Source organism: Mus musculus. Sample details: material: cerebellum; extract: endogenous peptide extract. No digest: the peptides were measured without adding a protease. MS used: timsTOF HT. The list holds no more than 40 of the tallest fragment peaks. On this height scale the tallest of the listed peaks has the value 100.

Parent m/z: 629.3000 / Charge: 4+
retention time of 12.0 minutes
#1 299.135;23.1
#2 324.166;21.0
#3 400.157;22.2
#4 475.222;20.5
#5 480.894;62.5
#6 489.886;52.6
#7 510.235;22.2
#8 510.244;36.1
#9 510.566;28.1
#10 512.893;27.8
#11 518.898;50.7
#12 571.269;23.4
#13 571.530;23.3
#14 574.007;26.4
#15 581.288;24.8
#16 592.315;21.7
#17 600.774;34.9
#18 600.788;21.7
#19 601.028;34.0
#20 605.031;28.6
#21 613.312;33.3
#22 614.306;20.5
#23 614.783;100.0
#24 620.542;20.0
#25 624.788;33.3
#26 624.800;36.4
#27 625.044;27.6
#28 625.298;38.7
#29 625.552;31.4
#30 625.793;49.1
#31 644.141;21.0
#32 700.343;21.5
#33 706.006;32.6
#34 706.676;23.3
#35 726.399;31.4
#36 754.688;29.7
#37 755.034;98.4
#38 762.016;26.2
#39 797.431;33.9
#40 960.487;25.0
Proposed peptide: DHFQYSRQGHPNSYALSRHDV (fairly confident, 90%)
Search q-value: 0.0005 | Species: Mus musculus | Order taken from the database: D1-H2, Q4-P11, S17-V21
Peak annotations: {"613.312": "y(5)+", "726.399": "y(6)+", "797.431": "y(7)+", "960.487": "y(8)+", "581.288": "y(10)++", "754.688": "y(19)+++", "400.157": "b(3)+", "489.886": "b(12)+++", "518.898": "b(13)+++", "624.788": "precursor-H2O++++", "625.044": "precursor-NH3++++", "299.135": "int PNS", "625.298": "precursor-NH3++++ isotope", "625.552": "precursor-NH3++++ 2nd isotope"}